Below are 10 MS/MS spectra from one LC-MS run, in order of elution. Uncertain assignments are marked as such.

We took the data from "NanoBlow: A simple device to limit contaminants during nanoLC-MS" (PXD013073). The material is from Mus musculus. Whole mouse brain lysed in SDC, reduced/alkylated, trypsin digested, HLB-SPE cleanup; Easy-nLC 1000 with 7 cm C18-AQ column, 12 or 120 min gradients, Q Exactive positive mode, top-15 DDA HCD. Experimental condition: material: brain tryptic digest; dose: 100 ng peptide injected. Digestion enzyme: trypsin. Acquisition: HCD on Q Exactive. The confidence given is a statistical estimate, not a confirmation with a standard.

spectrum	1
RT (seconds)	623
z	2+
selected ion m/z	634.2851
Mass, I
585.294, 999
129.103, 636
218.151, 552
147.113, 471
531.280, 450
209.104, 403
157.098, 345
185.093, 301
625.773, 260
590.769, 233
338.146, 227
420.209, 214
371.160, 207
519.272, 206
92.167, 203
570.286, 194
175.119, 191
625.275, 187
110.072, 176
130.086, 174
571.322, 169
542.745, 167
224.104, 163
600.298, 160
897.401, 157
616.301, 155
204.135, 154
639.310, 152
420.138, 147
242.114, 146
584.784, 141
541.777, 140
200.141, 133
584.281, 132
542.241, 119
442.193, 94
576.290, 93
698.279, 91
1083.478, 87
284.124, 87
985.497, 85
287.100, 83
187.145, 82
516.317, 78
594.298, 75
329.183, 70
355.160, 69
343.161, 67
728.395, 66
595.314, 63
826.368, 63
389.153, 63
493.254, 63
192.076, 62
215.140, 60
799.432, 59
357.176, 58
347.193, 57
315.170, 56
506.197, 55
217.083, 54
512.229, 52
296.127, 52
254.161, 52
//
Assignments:
prec-H3PO4++: 585.294
y1-H2O: 129.103
y2: 218.151
y1: 147.113
y5: 531.280
a2: 157.098
b2: 185.093
prec-NH3++: 625.773
y11++: 590.769
b4: 371.160
b6: 570.286
prec-H2O++: 625.275
y1-NH3: 130.086
b3-H2O: 224.104
y6-H3PO4: 600.298
y8: 897.401
b7-H3PO4: 639.310
b3: 242.114
y11-H3PO4++: 541.777
y2-H2O: 200.141
y10++: 542.241
b5: 442.193
y6: 698.279
y10: 1083.478
int. PGE: 284.124
y10-H3PO4: 985.497
y3-H2O: 329.183
int. PGEA: 355.160
a4: 343.161
y7-H3PO4: 728.395
y7: 826.368
y10-H3PO4++: 493.254
y8-H3PO4: 799.432
y3: 347.193
int. SE: 217.083
Suggested sequence: SPGEAKS[Phospho]PSEAK
P(correct): 0.99
Other candidates: n/a
Molecular formula: C49H83N14O23P; Calculated monoisotopic mass: 1266.5493 Da; Bond coverage: 10 of 11

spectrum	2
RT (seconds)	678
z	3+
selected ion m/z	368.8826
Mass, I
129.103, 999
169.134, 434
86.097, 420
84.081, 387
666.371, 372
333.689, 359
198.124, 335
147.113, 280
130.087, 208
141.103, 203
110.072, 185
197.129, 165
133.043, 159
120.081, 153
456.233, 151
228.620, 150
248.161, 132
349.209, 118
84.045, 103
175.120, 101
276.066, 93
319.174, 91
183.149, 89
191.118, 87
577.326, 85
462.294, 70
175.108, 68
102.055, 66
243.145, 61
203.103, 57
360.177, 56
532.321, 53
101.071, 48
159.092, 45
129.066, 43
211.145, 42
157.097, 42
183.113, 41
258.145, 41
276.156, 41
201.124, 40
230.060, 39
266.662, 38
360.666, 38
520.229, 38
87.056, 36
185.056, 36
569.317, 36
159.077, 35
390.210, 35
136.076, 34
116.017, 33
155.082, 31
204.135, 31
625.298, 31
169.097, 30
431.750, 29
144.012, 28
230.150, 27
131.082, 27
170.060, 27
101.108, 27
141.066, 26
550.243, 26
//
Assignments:
imm. L/I: 86.097
imm. K-NH3: 84.081
y6: 666.371
y6++: 333.689
imm. H: 110.072
y4: 456.233
y4++: 228.620
y1: 175.120
y3: 319.174
b2: 243.145
y5-H2O++: 276.156
a1: 87.056
y5: 569.317
y8++: 431.750
imm. K: 101.108
Suggested sequence: [Carbamidomethyl]-GKPVPIHGSR
P(correct): 0.45
Other candidates: GK[Carbamidomethyl]PVPIHGSR - 0.20
The peaks do not settle the modification site.

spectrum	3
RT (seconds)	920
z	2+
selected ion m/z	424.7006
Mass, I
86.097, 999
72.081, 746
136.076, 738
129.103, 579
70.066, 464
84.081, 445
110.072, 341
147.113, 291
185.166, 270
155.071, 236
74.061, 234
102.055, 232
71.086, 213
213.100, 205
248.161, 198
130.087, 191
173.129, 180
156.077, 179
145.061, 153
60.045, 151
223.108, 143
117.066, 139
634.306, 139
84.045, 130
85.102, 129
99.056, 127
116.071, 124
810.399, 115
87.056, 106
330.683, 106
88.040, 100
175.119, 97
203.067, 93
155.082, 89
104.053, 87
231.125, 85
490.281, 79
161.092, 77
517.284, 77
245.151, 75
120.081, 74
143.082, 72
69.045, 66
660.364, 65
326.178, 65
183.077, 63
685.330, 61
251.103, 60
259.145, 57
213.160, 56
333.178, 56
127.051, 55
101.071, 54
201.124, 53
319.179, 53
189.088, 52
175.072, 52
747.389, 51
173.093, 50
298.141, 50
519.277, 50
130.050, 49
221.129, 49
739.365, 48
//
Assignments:
imm. L/I: 86.097
imm. Y: 136.076
imm. H: 110.072
y2: 213.100
y1: 156.077
imm. S: 60.045
a2: 223.108
imm. N: 87.056
y3: 326.178
y7: 685.330
b2: 251.103
Suggested sequence: YSNSALGH
P(correct): 0.60
Other candidates: n/a

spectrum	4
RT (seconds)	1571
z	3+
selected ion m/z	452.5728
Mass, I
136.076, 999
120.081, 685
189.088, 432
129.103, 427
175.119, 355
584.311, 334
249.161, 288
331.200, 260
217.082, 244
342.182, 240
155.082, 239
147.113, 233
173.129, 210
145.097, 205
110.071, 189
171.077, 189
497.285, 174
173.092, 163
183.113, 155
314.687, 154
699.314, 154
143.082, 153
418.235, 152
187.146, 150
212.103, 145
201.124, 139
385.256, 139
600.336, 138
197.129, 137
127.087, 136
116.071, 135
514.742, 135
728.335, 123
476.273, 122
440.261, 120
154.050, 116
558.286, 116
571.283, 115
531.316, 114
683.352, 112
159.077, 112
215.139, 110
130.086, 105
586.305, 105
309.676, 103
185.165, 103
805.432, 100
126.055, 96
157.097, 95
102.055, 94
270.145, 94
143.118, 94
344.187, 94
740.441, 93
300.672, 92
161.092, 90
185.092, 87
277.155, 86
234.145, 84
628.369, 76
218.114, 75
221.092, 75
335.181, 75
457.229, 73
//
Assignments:
imm. Y: 136.076
y1-H2O: 129.103
y3: 331.200
y1: 147.113
imm. H: 110.071
y6++: 314.687
y4: 418.235
b7: 728.335
y5: 531.316
y1-NH3: 130.086
y3-H2O++: 157.097
y2: 234.145
y6: 628.369
Suggested sequence: PYHATTGPLSPSK
P(correct): 0.99
Other candidates: n/a
Molecular formula: C61H94N16O19; Calculated monoisotopic mass: 1354.6881 Da; Bond coverage: 6 of 12

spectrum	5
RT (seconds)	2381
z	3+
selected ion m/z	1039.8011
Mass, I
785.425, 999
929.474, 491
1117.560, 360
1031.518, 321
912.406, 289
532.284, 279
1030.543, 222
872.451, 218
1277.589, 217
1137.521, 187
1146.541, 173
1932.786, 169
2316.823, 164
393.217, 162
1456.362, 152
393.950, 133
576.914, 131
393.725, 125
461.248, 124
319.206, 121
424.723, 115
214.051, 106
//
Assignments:
y8: 785.425
y10: 929.474
y12: 1117.560
b9: 912.406
y5: 532.284
y9: 872.451
y13: 1277.589
b11: 1137.521
y8++: 393.217
y4: 461.248
Suggested sequence: SSSPSEHLSPQQDGVDTSC[Carbamidomethyl]STGSPGVATANR picked at isotope +1
P(correct): 0.75
Other candidates: SSSPSEHLSPQQ[Deamidated]DGVDTSC[Carbamidomethyl]STGSPGVATANR - 0.10
The extra dalton could be deamidation or an isotope peak.

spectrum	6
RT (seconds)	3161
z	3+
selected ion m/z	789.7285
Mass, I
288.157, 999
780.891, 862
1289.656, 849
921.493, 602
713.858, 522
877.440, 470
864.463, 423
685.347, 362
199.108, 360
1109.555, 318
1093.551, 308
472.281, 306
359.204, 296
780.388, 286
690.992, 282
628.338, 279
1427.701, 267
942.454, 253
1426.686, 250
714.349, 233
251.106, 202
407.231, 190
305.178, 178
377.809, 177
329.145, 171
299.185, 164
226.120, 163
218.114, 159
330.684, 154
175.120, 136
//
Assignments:
y9: 921.493
y14++: 713.858
y8: 864.463
y13++: 685.347
y11: 1109.555
y4: 472.281
y3: 359.204
y14 isotope: 1427.701
y14: 1426.686
y5++: 305.178
b3: 226.120
y1: 175.120
Suggested sequence: PAGSC[Carbamidomethyl]LGAQVGPYSTGPASHISPR
P(correct): 0.90
Other candidates: n/a
Molecular formula: C101H159N31O33S; Calculated monoisotopic mass: 2366.1437 Da; Bond coverage: 10 of 23

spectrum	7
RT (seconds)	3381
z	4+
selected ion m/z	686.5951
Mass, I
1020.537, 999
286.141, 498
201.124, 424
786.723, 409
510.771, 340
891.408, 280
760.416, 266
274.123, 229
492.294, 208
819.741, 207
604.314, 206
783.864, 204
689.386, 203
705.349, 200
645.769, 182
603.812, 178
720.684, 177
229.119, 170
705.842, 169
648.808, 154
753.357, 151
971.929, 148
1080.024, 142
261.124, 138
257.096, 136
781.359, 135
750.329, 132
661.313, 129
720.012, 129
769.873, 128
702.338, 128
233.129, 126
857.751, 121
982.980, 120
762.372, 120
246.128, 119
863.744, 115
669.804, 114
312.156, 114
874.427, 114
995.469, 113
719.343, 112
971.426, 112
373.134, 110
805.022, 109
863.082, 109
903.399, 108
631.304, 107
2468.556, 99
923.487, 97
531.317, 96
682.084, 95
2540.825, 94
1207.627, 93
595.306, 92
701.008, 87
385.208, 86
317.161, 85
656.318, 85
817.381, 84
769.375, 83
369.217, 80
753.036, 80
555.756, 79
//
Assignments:
y10: 1020.537
b3: 286.141
y22+++: 786.723
y10++: 510.771
y8: 760.416
y23+++: 819.741
y11++ isotope: 604.314
y7: 689.386
y11++: 603.812
y20+++: 720.012
int. EEGG: 373.134
y9: 923.487
y5: 531.317
prec-NH3++++: 682.084
y11-NH3++: 595.306
y19+++: 701.008
b4: 385.208
y21+++: 753.036
Suggested sequence: GVEVTVGHEQEEGGKWPYAGTAEAIK picked at isotope +1
P(correct): 0.70
Other candidates: GVEVTVGHEQ[Deamidated]EEGGKWPYAGTAEAIK - 0.15
The extra dalton could be deamidation or an isotope peak.

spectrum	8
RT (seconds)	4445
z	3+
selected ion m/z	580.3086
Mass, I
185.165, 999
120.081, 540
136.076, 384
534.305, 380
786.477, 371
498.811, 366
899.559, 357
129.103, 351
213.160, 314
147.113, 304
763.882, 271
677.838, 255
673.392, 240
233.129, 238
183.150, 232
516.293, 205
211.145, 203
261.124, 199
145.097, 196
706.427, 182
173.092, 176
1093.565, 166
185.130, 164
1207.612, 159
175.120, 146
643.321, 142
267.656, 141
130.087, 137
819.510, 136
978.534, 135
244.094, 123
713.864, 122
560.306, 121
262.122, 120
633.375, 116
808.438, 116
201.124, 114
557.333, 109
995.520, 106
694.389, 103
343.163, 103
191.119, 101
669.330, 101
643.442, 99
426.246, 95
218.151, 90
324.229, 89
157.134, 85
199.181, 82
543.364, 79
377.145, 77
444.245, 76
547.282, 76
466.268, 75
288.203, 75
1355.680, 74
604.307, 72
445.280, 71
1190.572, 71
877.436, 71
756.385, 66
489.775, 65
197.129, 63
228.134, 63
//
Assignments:
a2: 185.165
imm. F: 120.081
y1-H2O: 129.103
b2: 213.160
y1: 147.113
y14++: 763.882
y12++: 677.838
y10: 1093.565
y11: 1207.612
y1-NH3: 130.087
y9: 978.534
y7: 808.438
y5: 557.333
y6: 694.389
y12-NH3++: 669.330
int. FND: 377.145
y4: 444.245
y10++: 547.282
y11++: 604.307
y11-NH3: 1190.572
y9++: 489.775
Suggested sequence: VITAFNDGLNHLD[Dehydrated]SLK
P(correct): 0.70
Other candidates: VITAFNDGLNHLDS[Dehydrated]LK - 0.20
The peaks do not settle the modification site.

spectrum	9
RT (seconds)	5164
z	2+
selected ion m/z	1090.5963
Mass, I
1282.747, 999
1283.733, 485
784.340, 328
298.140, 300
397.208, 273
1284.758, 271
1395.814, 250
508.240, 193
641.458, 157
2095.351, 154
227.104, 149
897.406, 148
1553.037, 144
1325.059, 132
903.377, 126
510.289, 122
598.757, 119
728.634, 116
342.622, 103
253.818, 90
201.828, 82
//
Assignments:
b3: 298.140
b4: 397.208
b2: 227.104
b5: 510.289
Suggested sequence: EPAVLMGILGIYKC[Carbamidomethyl]TFTHK picked at isotope +2
P(correct): 0.60
Other candidates: n/a

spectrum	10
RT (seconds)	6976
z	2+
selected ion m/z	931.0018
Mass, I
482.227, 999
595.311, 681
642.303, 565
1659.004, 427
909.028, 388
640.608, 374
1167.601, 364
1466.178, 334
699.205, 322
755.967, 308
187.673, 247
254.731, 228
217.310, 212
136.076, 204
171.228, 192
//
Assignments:
y3: 482.227
y4: 595.311
Suggested sequence: AIKEHKMDQAIIFC[Carbamidomethyl]R picked at isotope +1
P(correct): 0.30
Other candidates: n/a